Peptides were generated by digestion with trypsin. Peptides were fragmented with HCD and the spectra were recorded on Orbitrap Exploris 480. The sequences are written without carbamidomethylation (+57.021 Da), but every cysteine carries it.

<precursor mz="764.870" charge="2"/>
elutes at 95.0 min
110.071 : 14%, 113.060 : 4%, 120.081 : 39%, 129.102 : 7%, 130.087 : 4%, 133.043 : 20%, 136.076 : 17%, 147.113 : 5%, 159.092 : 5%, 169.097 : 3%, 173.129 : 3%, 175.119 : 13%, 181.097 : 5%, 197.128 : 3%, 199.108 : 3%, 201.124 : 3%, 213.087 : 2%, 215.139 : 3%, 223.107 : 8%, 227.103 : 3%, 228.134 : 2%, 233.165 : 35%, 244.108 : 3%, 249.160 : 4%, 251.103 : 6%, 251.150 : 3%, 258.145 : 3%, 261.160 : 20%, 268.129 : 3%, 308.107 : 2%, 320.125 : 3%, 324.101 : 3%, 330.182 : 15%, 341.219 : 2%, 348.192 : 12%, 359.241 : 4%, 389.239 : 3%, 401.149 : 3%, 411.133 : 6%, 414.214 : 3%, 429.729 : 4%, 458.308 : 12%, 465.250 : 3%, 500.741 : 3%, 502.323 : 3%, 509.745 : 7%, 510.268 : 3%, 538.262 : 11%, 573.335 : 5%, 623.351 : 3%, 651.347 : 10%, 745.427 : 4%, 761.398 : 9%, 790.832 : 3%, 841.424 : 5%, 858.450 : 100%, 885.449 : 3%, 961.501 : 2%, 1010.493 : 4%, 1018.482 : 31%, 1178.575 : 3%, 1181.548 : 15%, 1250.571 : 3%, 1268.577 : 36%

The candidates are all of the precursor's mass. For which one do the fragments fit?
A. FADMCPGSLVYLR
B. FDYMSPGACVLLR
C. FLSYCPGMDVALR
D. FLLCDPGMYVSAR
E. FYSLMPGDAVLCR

Option: C; peptide: FLSYCPGMDVALR.

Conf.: 99%
Fragment matches:
- 120.081: F immonium
- 133.043: C(cam) immonium
- 136.076: Y immonium
- 173.129: internal LS-CO
- 175.119: y1
- 201.124: internal LS
- 223.107: internal SY-CO
- 233.165: a2
- 251.103: internal SY
- 261.160: b2
- 324.101: internal YC
- 330.182: b3-H2O
- 348.192: b3
- 359.241: y3
- 401.149: internal PGMD
- 411.133: internal SYC
- 429.729: y8 2+
- 458.308: y4
- 500.741: y9-H2O 2+
- 509.745: y9 2+
- 573.335: y5
- 761.398: y7
- 841.424: y8-NH3
- 858.450: y8
- 1018.482: y9
- 1181.548: y10
- 1250.571: y11-H2O
- 1268.577: y11